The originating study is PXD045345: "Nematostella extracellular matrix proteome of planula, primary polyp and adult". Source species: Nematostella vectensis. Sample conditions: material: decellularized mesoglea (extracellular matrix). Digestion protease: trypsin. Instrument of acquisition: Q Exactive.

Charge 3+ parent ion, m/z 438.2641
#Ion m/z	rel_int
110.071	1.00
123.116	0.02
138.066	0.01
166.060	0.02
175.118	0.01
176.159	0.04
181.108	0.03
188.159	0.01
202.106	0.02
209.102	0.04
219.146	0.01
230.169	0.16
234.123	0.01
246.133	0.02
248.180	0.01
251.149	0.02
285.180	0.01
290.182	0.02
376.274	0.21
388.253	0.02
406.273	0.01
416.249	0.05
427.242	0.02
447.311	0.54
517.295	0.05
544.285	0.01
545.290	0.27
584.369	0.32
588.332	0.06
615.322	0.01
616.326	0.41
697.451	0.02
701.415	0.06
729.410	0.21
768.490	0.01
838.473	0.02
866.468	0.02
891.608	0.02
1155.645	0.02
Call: (tmt)-WEALHAK(tmt) (high)
Modifications: a TMT 6/10/11-plex tag on the N-terminus and a TMT 6/10/11-plex tag on K7; Precursor mass error: -0.0 ppm; Share of listed intensity explained: 92%; Bond coverage: 6 of 6; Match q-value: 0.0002; Source protein: Holocytochrome c-type synthase (NEMVEDRAFT_v1g228742, A7RTZ6); Species: Nematostella vectensis; Residues the ladder does not order: none
Interpreted peaks: 110.071 immonium H | 181.108 int(HA-CO) | 209.102 int(HA) | 230.169 tag ion | 251.149 int(LH) | 376.274 y1 | 388.253 a1 | 416.249 b1 | 447.311 y2 | 517.295 a2 | 545.290 b2 | 584.369 y3 | 588.332 a3 | 616.326 b3 | 697.451 y4 | 701.415 a4 | 729.410 b4 | 768.490 y5 | 838.473 a5 | 866.468 b5